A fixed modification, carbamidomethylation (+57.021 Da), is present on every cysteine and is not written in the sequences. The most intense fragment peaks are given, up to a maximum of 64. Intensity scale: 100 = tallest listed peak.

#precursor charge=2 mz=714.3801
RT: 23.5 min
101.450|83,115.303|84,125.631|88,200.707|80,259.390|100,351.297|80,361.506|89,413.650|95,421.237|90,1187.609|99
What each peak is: b4 (421.237)
Top candidate: (pyro)-QPVLEFSLENLR
Match probability: 0.60
Measured neutral mass: 1426.746 Da

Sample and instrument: The study covers Homo sapiens and Mus musculus. Proteins were proteolysed with trypsin. Which instrument? Q Exactive.